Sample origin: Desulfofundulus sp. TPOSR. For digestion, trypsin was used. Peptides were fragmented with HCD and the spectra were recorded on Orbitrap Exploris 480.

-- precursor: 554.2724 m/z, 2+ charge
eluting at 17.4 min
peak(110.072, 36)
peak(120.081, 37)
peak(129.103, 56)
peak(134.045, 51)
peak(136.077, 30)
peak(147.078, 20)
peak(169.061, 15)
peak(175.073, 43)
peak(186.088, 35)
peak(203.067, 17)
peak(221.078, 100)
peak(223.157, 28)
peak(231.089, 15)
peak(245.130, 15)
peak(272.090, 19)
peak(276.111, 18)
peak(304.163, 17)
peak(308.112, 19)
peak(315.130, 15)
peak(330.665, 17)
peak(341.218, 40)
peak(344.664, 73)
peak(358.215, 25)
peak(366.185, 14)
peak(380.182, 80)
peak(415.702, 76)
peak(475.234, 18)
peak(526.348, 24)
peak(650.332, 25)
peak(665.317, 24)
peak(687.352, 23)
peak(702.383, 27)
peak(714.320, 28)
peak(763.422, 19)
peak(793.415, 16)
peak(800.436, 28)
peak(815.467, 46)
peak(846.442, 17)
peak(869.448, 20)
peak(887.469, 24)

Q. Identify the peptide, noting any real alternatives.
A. ANEKPFLSSD
Estimated probability: 99%
Could also be: none close

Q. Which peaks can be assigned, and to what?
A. 134.045 is y1 | 221.078 is y2 | 308.112 is y3 | 665.317 is y6 | 793.415 is y7 | 186.088 is b2 | 315.130 is b3 | 687.352 is b6 | 800.436 is b7 | 887.469 is b8 | 203.067 is y2-H2O | 169.061 is b2-NH3 | 869.448 is b8-H2O | 358.215 is internal PFL | 120.081 is imm F